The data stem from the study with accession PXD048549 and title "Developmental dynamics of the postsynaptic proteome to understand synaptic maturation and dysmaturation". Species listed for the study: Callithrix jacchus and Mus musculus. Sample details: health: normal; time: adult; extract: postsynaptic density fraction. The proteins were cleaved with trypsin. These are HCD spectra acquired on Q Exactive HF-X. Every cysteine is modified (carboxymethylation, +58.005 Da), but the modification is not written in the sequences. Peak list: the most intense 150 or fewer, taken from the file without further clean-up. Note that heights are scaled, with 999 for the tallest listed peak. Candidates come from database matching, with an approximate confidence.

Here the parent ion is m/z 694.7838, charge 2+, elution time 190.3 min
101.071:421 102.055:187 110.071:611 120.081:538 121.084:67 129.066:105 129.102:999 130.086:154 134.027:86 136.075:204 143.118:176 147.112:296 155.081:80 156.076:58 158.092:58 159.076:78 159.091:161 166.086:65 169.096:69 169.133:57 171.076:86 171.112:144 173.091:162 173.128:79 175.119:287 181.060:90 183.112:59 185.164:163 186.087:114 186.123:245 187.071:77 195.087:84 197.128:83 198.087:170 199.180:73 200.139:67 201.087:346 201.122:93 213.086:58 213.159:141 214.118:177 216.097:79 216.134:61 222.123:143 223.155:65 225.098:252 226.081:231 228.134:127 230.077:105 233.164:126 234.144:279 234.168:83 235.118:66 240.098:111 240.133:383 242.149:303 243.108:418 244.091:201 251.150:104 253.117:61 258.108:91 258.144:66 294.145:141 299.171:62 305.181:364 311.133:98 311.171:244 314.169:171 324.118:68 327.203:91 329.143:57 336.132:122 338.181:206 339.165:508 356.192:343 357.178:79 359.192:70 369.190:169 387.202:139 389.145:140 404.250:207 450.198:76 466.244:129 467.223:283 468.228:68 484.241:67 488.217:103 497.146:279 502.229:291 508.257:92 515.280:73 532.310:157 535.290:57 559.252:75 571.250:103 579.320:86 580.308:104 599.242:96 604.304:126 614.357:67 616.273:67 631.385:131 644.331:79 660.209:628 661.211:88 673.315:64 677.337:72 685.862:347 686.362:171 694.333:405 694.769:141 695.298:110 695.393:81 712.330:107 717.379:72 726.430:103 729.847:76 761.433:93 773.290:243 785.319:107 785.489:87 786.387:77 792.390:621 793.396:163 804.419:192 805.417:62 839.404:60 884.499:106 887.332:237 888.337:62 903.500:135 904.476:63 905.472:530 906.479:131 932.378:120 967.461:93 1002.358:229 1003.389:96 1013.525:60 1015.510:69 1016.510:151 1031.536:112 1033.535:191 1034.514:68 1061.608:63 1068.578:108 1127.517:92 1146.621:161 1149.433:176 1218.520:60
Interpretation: [-17.0265]-QKFDNLYCCR, very high, 99%
Modified residues: cyclisation to pyroglutamate on the N-terminus | Chemical formula: C59H85N15O20S2 | Theoretical neutral mass: 1387.5537 Da | Mass error: -0.4 ppm
Assignments:
ion	m/z
y4	660.209
imm F	120.081
imm Q	101.071
b2	240.133
b4	502.229
y1	175.119
y3	497.146
y5	773.290
y6	887.332
y7	1002.358
imm Y	136.075
y8	1149.433
b3-H2O	369.190
b2-H2O	222.123
b3	387.202
y2	336.132
b6-NH3	712.330
b5-NH3	599.242
y4 13C	661.211
b5	616.273
imm F 13C	121.084
y6 13C	888.337
y1-NH3	158.092
Probable second peptide in the scan: QNLQICVQVASK (2+, m/z 694.86): y1 147.112, y2 234.144, b2 243.108, y3 305.181, b3 356.192, y4 404.250, y5 532.310, y7 792.390, y8 905.472, y9 1033.535, y10 1146.621